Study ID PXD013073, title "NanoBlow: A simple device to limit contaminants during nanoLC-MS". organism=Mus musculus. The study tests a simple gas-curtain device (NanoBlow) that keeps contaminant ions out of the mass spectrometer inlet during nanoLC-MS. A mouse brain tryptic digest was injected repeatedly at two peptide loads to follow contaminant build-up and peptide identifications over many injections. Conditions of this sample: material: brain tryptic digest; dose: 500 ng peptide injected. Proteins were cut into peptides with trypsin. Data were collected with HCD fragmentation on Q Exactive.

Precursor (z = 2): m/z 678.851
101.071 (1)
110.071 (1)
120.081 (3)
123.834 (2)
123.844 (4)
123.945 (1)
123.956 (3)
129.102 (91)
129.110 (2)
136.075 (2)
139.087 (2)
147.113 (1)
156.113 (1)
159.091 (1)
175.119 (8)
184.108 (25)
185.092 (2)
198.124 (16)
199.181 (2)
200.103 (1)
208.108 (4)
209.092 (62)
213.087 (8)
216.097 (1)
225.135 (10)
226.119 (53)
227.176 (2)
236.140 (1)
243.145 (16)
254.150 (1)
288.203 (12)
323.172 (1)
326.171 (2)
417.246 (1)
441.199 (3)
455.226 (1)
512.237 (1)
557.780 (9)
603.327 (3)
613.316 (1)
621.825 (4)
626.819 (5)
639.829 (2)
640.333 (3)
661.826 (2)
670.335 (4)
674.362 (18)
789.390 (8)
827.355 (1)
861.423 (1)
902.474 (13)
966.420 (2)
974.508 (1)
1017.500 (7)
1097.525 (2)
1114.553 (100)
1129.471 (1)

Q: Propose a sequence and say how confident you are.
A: NKPDIDAWELR
Conf.: 99%

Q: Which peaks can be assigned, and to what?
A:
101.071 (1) [unknown]
110.071 (1) [unknown]
120.081 (3) [unknown]
123.834 (2) [unknown]
123.844 (4) [unknown]
123.945 (1) [unknown]
123.956 (3) [unknown]
129.102 (91) [unknown]
129.110 (2) [unknown]
136.075 (2) [unknown]
139.087 (2) [unknown]
147.113 (1) [unknown]
156.113 (1) [unknown]
159.091 (1) [immonium W]
175.119 (8) [y1]
184.108 (25) [unknown]
185.092 (2) [internal PD-CO]
198.124 (16) [unknown]
199.181 (2) [unknown]
200.103 (1) [unknown]
208.108 (4) [unknown]
209.092 (62) [unknown]
213.087 (8) [internal PD]
216.097 (1) [unknown]
225.135 (10) [b2-H2O]
226.119 (53) [b2-NH3]
227.176 (2) [unknown]
236.140 (1) [unknown]
243.145 (16) [b2]
254.150 (1) [unknown]
288.203 (12) [y2]
323.172 (1) [b3-NH3]
326.171 (2) [internal PDI]
417.246 (1) [y3]
441.199 (3) [internal PDID]
455.226 (1) [b4]
512.237 (1) [internal PDIDA]
557.780 (9) [y9^2]
603.327 (3) [y4]
613.316 (1) [y10-NH3^2]
621.825 (4) [y10^2]
626.819 (5) [unknown]
639.829 (2) [unknown]
640.333 (3) [unknown]
661.826 (2) [unknown]
670.335 (4) [precursor-NH3^2]
674.362 (18) [y5]
789.390 (8) [y6]
827.355 (1) [unknown]
861.423 (1) [unknown]
902.474 (13) [y7]
966.420 (2) [unknown]
974.508 (1) [unknown]
1017.500 (7) [y8]
1097.525 (2) [y9-NH3]
1114.553 (100) [y9]
1129.471 (1) [unknown]

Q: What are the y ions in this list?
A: y1, y2, y3, y4, y5, y6, y7, y8, y9 and y10.

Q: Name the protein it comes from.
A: Cytochrome c oxidase subunit 5A, mitochondrial (Cox5a, P12787), residues 57 to 67.